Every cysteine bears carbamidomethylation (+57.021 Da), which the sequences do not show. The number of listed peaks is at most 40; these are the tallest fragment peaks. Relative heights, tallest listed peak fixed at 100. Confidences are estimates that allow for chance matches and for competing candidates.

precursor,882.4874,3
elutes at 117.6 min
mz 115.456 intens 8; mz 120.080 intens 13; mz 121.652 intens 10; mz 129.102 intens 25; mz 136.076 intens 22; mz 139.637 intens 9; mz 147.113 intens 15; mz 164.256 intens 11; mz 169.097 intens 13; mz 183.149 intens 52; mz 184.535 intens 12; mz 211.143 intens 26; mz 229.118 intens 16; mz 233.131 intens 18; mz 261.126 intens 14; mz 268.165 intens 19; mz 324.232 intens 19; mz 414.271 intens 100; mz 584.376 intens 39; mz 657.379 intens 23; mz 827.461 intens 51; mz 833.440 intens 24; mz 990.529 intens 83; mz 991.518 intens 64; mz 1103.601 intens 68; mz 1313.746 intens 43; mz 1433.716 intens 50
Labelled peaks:
y1-H2O+ 129.102
Y immonium 136.076
y1+ 147.113
internal PA 169.097
b2-NH3+ 211.143
internal DI 229.118
internal GLP 268.165
y4+ 414.271
y6+ 584.376
y12++ 657.379
y8+ 827.461
b7+ 833.440
y9+ 990.529
y10+ 1103.601
y12+ 1313.746
Interpretation: VKDYVDIVEIGTPIIYNEGLPAVK
Posterior probability: 90%
Precursor error: +1.5 ppm; Share of listed intensity explained: 67%; Backbone bonds with an ion: 8 of 23; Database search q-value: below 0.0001; From protein: 3-hexulose-6-phosphate synthase (SAV0570, Q99W39); Residues: 22-45; Protein's organism: Staphylococcus aureus; Neutral mass: 2644.440 Da

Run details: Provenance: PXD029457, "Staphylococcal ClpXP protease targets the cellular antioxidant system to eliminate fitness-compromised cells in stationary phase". The sample material stems from Staphylococcus aureus. The proteins underwent trypsin digestion. Acquired on Orbitrap Fusion Lumos.